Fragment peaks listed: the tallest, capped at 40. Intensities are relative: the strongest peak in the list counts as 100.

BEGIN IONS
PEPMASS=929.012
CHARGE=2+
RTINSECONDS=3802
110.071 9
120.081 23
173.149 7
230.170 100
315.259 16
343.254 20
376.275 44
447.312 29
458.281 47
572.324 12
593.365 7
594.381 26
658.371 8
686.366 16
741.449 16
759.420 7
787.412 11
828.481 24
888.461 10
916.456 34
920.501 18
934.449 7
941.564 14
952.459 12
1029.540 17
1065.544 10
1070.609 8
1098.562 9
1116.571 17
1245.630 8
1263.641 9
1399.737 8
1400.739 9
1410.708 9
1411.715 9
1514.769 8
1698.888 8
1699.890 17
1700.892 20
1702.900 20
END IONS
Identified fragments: y1 = 376.275; y2 = 447.312; y3 = 594.381; y4 = 741.449; y5 = 828.481; y6 = 941.564; y7 = 1070.609; y10 = 1399.737; y11 = 1514.769; b1 = 343.254; b2 = 458.281; b3 = 572.324; b4 = 686.366; b5 = 787.412; b6 = 916.456; b7 = 1029.540; b8 = 1116.571; b9 = 1263.641; b10 = 1410.708; b8-H2O = 1098.562; b9-H2O = 1245.630; a1 = 315.259; a4 = 658.371; a5 = 759.420; a6 = 888.461; precursor-NH3 2+ = 920.501; imm F = 120.081; tag ion = 230.170; y10 M+1 = 1400.739; b10 M+1 = 1411.715
Leading candidate: (+229.16)-LDNNTELSFFAK(+229.16)
Confidence: high
Other contenders: none close
PTMs: a TMT 6/10/11-plex tag on the N-terminus and a TMT 6/10/11-plex tag on K12
Theoretical neutral mass: 1856.0086 Da
Intensity explained: 83%
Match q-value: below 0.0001
Taxon: Mus musculus
Neutral mass: 1856.009 Da
Order not shown by the fragments: none

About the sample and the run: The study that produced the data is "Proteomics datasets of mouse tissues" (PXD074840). Source species: Mus musculus. Recorded for this sample: strain: C57BL/6N; sex: male and female mixed in TMT set. Digestion was done with trypsin. Fragmentation by HCD; spectra measured on Orbitrap Exploris 240.